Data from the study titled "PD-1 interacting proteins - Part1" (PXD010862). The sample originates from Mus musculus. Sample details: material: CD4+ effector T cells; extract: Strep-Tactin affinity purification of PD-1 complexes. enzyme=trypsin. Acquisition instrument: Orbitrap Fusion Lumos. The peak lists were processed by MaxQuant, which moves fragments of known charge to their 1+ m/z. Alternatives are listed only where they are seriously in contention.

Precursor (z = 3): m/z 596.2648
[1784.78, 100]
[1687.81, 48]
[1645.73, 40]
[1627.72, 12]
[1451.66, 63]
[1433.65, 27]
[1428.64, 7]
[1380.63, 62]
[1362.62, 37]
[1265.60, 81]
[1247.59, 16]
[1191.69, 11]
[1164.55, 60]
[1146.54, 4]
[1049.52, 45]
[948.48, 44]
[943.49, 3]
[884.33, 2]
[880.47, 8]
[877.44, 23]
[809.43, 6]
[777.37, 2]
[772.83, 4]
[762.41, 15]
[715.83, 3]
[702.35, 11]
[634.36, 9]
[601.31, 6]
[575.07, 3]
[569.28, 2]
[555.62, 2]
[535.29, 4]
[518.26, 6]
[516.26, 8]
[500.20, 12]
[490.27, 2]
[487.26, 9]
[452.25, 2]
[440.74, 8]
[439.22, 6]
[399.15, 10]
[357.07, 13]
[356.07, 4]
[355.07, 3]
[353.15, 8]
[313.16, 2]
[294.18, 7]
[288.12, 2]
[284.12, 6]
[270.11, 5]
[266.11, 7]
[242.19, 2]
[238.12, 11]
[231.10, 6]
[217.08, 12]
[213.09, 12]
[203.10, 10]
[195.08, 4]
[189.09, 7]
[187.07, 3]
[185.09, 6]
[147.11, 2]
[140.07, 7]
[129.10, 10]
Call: ETADTDTADQVM[Carbamidomethyl]ASFK
Conf.: 20%
Other contenders: ETADTDTAD[Carbamidomethyl]QVMASFK, probability 10%; ETADTD[Carbamidomethyl]TADQVMASFK, probability 5%
Precursor neutral mass: 1785.773 Da
Peak identities (first sequence):
| m/z | ion |
|---|---|
| 213.09 | b(2)-18 |
| 500.20 | b(5)-18 |
| 399.15 | b(4)-18 |
| 203.10 | a(2) |
| 129.10 | y(1)-18 |
| 294.18 | y(2) |
| 284.12 | b(3)-18 |
| 231.10 | b(2) |
| 518.26 | y(9)-18^2 |
| 569.28 | y(10)-17^2 |
| 452.25 | y(4) |
| 147.11 | y(1) |